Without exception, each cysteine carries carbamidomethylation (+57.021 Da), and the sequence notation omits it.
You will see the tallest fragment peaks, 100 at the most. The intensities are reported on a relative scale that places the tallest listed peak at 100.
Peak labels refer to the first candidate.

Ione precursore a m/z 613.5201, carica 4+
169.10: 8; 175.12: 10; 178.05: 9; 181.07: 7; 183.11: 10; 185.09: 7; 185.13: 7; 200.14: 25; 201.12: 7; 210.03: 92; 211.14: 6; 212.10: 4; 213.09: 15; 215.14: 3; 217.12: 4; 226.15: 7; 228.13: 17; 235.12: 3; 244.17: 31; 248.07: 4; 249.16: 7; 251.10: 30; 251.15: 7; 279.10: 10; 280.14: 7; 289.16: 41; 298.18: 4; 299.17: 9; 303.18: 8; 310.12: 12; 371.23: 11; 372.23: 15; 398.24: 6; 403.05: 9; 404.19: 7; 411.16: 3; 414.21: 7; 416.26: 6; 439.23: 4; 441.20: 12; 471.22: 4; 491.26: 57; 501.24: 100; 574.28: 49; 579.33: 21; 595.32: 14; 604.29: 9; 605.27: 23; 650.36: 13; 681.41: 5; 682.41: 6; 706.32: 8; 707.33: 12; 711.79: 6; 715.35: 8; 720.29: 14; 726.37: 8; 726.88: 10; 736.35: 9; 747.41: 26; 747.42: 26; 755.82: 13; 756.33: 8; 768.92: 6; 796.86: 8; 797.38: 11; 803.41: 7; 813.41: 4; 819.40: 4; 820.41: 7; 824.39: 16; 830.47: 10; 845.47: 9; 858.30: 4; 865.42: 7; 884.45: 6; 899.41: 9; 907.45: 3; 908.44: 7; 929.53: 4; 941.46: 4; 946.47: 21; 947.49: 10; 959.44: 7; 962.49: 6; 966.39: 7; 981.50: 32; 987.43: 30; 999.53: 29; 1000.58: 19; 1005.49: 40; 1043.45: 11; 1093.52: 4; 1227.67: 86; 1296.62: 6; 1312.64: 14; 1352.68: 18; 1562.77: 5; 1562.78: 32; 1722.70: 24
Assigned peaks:
- y1 +R, 175.12
- y2 +N, 289.16
- y3 +D, 404.19
- y4 +P, 501.24
- y8++, 471.22
- y14++, 797.38
- b3 +DGH, 310.12
- b4 +T, 411.16
- b8, 858.30
- b13++, 720.29
- b14++ +A, 755.82
- b16 +PD, 1722.70
- y11-H2O++, 604.29
- b13-NH3++, 711.79
Candidate: DGHTSDMNPDRVNAPDLDPDNR, highly likely
Molecular formula: C97H151N33O40S
Calculated monoisotopic mass: 2450.0517 Da
Share of listed intensity explained: 18%
Bonds covered: 10 of 21
Neutral mass: 2450.051 Da
Residues whose order the peaks leave open: D1-H3, S5-N8, P9-N13, P15-D16, L17-D18

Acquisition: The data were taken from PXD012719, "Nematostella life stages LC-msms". The sample is from Nematostella vectensis. The proteins underwent trypsin digestion. Data were collected on Q Exactive. The software merged each recognised isotope cluster into one peak at charge 1.